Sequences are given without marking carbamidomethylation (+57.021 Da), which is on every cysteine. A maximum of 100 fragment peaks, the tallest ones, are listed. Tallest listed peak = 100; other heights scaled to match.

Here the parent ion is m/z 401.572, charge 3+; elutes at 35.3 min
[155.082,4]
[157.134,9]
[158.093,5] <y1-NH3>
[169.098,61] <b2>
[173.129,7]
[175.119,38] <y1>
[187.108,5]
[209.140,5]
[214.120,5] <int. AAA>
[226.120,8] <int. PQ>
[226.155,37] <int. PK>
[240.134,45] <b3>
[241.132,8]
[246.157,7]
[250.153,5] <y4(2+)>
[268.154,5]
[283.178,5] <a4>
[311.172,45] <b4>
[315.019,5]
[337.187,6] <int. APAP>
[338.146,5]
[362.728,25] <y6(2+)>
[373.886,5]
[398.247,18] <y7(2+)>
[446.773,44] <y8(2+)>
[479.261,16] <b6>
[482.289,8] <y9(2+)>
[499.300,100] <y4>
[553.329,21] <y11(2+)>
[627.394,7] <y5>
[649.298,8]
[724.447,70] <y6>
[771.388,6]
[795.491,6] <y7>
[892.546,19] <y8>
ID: PAAAPAPKPQVR
Conf.: 0.99
Mods: none
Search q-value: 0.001
Protein's organism: Ruegeria pomeroyi

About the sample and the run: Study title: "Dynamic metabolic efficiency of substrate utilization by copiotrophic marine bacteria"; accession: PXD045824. Species listed for the study: Alteromonas macleodii and Ruegeria pomeroyi DSS-3. The digesting enzyme was trypsin. Recorded on Orbitrap Fusion.